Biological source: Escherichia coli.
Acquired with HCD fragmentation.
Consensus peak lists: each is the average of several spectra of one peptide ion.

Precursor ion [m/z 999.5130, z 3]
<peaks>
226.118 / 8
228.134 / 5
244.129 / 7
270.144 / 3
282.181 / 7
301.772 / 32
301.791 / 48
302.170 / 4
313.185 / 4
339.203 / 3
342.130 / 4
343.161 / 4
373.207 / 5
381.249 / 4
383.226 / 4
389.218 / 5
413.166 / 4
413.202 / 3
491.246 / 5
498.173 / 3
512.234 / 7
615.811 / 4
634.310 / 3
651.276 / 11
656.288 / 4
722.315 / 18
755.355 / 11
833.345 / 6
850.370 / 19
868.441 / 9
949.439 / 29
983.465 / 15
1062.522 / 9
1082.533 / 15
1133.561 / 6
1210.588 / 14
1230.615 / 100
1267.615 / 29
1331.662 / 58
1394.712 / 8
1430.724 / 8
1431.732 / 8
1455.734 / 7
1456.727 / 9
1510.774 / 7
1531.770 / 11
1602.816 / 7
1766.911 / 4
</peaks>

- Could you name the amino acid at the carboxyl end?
  Lysine, symbol K.

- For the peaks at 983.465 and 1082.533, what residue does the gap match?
  Delta = 99.068; match: valine (V) (residue mass 99.068).

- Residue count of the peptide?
  It has 28 residues.

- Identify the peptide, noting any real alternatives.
  DKPEDAVLDVQGI(me)ATVTPAIVQAC(cam)TQDK
Confidence in the match: firm

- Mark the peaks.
  b2-H2O at 226.12, int VQ at 228.13, b2 at 244.13, int TPA at 270.14, int PAI at 282.18, int TVT at 302.17, a3 at 313.19, int PED at 342.13, int DVQ at 343.16, int ATVT at 373.21, int PAIV at 381.25, int TPAI at 383.23, int PEDA at 413.17, y4 at 491.25, int PEDAV at 512.23, y11^2+ at 615.81, b12^2+ at 634.31, y5 at 651.28, b6 at 656.29, y6 at 722.32, b7 at 755.36, y7-NH3 at 833.35, y7 at 850.37, b8 at 868.44, y8 at 949.44, b9 at 983.47, y9 at 1062.52, b10 at 1082.53, y10 at 1133.56, b11 at 1210.59, y11 at 1230.62, b12 at 1267.62, y12 at 1331.66, b13 at 1394.71, y13 at 1430.72, y13 iso1 at 1431.73, y14 at 1531.77, y15 at 1602.82, b17 at 1766.91

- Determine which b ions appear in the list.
  b2, b6, b7, b8, b9, b10, b11, b12, b13 and b17.

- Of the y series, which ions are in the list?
  y4, y5, y6, y7, y8, y9, y10, y11, y12, y13, y14 and y15.